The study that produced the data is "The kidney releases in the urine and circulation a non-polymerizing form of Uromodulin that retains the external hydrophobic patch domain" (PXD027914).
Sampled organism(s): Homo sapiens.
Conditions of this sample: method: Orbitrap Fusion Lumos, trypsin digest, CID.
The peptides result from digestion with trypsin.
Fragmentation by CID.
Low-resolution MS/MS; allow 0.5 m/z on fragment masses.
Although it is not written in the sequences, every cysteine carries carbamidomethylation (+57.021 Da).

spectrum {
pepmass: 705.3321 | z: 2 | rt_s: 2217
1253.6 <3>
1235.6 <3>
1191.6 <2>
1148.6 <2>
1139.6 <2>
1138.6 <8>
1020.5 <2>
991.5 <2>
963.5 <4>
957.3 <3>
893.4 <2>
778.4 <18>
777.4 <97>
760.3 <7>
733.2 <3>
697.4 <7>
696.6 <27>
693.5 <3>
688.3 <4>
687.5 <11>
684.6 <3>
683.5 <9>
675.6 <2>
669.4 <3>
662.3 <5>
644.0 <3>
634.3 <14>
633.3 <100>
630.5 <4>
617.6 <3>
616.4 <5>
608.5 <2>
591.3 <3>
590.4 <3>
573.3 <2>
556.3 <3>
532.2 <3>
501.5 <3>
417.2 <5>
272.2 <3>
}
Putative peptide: RN[+0.9840]FTAADWGQSR
Confidence: very high, 99%
Mods: deamidation on N2 | Molecular formula: C60H88N20O20 | Monoisotopic mass: 1408.6484 Da | Precursor error: +0.9 ppm | Cleavages seen: 9 of 11 | Protein match: Collagen alpha-1(VI) chain (COL6A1, P12109) | Location: 211-222 | Residues whose order the peaks leave open: T4-A5, S11-R12
Identified fragments: 633.3 (y5); 777.4 (b7); 696.6 (parent-18^2+); 778.4 (b7 M+1); 634.3 (y5 M+1); 1138.6 (y10); 760.3 (b7-17); 662.3 (b6); 616.4 (y5-17); 963.5 (b8); 1253.6 (y11); 272.2 (b2); 591.3 (b5); 617.6 (y5-17 M+1); 1148.6 (b10); 573.3 (b5-18); 991.5 (y9); 1139.6 (y10 M+1); 1020.5 (b9)